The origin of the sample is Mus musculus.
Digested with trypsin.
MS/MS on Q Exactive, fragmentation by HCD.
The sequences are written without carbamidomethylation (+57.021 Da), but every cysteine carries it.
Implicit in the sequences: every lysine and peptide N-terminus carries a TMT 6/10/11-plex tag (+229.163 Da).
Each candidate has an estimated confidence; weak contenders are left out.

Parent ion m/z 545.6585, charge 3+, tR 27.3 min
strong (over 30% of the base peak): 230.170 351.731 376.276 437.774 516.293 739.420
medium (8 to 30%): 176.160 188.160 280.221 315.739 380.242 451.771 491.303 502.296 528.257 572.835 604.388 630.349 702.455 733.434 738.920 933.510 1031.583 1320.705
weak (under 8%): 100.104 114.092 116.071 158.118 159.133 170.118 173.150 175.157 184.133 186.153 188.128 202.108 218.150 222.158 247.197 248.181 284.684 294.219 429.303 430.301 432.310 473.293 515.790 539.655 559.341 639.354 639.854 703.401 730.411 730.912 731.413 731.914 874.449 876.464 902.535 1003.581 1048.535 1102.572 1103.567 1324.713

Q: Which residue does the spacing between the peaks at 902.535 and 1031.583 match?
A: The spacing of 129.048 matches glutamate (E), whose residue mass is 129.043.

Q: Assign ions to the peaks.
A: 376.276 = y1 +K, 491.303 = y2 +D, 604.388 = y3 +I, 733.434 = y4 +E, 933.510 = y6 +GE(me), 1048.535 = y7 +D, 294.219 = b1++ +K, 702.455 = b2 +D, 351.731 = b2++, 380.242 = b3++ +G, 902.535 = b4 +E(me), 451.771 = b4++, 1031.583 = b5 +E, 516.293 = b5++, 572.835 = b6++ +I, 630.349 = b7++ +D, 473.293 = y2-H2O, 1003.581 = a5, 539.655 = precursor-H2O+++, 230.170 = tag ion

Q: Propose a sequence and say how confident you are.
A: KDGE(me)EIDK
How sure: strong, 90%
Alternative assignments: none close

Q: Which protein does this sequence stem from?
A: Myosin-binding protein C, slow-type (Mybpc1, A0A571BEN1), residues 844 to 851.

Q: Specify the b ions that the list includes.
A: b1, b2, b3, b4, b5, b6 and b7.

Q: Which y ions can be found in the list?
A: y1, y2, y3, y4, y6 and y7.